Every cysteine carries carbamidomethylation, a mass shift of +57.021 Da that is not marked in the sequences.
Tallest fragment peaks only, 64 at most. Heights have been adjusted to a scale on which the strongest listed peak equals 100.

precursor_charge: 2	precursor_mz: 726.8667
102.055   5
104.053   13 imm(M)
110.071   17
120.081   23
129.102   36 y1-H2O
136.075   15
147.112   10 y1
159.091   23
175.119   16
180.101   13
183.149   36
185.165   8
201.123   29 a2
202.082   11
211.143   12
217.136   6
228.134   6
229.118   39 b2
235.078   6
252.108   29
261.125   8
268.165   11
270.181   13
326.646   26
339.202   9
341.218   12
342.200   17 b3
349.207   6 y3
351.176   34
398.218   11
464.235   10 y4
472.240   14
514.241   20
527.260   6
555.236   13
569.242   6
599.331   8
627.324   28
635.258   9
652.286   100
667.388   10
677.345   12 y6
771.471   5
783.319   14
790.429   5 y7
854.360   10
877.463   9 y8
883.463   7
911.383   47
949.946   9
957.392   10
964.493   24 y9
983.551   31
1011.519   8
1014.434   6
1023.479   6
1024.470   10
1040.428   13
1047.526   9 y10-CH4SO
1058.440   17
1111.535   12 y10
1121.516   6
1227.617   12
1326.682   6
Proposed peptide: DLLM[+15.9949]SSINVDTTK (prob. 0.99)
Order not shown by the fragments: D1-L2, N8-V9

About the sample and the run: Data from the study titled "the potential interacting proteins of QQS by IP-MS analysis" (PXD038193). The sample comes from Arabidopsis thaliana. Recorded for this sample: material: anthers; time: flower stage 12-15; genotype: wild type; extract: anti-FLAG immunoprecipitation. Protein cleavage by trypsin. The peptide ions were fragmented by HCD; the mass spectrometer was LTQ.